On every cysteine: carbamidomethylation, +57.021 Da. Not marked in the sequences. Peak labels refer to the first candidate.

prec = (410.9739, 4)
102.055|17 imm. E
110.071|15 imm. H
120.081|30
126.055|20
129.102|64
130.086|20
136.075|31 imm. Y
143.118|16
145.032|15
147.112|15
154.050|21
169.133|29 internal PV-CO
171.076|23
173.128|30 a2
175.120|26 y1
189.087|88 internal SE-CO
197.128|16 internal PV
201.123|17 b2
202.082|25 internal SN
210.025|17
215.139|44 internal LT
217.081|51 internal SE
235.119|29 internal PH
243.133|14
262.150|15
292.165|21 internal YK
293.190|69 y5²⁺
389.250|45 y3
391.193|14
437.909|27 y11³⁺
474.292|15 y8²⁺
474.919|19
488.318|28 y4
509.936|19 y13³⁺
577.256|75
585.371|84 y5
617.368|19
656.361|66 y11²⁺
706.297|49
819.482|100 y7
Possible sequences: {"LSESNYKPHPVLTR": 0.99}
Mods: none
Chemical formula: C73H117N21O22
Mass error: -1.0 ppm
Matched intensity: 67%
Backbone bonds with an ion: 9 of 13
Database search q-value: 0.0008
Protein's organism: Dictyostelium discoideum
Observed mass: 1639.866 Da
Residues the ladder does not order: S4-Y6, P8-H9, L12-T13

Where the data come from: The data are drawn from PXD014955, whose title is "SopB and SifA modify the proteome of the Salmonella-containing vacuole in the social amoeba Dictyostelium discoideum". Species in the dataset: Dictyostelium discoideum and Salmonella enterica subsp. enterica serovar Typhimurium str. 14028S. Sample conditions: fraction: gel slice 5. Digest: trypsin. The fragmentation method was HCD, and the measurements were made on Q Exactive.